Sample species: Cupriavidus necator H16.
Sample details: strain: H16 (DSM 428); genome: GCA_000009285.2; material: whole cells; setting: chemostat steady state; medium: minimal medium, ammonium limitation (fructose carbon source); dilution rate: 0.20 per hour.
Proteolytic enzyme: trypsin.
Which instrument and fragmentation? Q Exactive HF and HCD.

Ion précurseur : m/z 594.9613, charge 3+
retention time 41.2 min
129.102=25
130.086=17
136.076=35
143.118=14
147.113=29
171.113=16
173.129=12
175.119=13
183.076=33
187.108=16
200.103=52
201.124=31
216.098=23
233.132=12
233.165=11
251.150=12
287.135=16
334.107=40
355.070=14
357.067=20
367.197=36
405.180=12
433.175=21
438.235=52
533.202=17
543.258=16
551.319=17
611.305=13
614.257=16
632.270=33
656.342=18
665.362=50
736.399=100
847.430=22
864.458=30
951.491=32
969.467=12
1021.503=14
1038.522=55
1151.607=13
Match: AQSMDVLSSQANIAGYK, 99%
PTMs: none
Formula: C75H123N21O27S
Share of listed intensity explained: 81%
Backbone bonds with an ion: 13 of 16
Stretches of unproven order: A1-Q2, M4-D5, G15-Y16
Peak labels:
mz,ion
129.102,y1-H2O
130.086,y1-NH3
136.076,immonium Y
147.113,y1
173.129,internal LS-CO
183.076,b2-NH3
200.103,b2
201.124,internal LS
216.098,internal QS
287.135,b3
334.107,internal SMD
367.197,y3
433.175,internal SMDV
438.235,y4
533.202,b5
551.319,y5
614.257,b6-H2O
632.270,b6
665.362,y6
736.399,y7
847.430,y8-NH3
864.458,y8
951.491,y9
1021.503,y10-NH3
1038.522,y10
1151.607,y11